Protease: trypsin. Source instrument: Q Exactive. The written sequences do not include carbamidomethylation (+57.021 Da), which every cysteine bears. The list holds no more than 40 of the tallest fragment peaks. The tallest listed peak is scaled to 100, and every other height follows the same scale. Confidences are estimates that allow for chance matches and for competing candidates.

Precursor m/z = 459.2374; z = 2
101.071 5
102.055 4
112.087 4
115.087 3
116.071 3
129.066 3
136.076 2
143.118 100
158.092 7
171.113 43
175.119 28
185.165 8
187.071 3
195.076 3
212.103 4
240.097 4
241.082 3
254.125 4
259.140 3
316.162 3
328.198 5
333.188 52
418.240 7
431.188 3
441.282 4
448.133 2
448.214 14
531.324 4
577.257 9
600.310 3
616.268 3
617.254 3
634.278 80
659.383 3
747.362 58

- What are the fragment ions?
  175.119 -> y1; 333.188 -> y3; 448.214 -> y4; 577.257 -> y5; 634.278 -> y6; 747.362 -> y7; 171.113 -> b2; 158.092 -> y1-NH3; 259.140 -> y2-NH3; 316.162 -> y3-NH3; 431.188 -> y4-NH3; 616.268 -> y6-H2O; 617.254 -> y6-NH3; 143.118 -> a2; 187.071 -> internal GE; 102.055 -> imm. E; 112.087 -> imm. R-NH3

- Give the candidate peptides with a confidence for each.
  - AVIGEDGTR (0.99)

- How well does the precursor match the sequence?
  The calculated m/z comes out at 459.2380, for an error of -1.3 ppm.

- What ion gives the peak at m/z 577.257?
  The ion y5 gives the peak at m/z 577.257; it corresponds to the last 5 residues (EDGTR), charge 1+.

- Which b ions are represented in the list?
  b2.

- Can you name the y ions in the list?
  y1, y3, y4, y5, y6 and y7.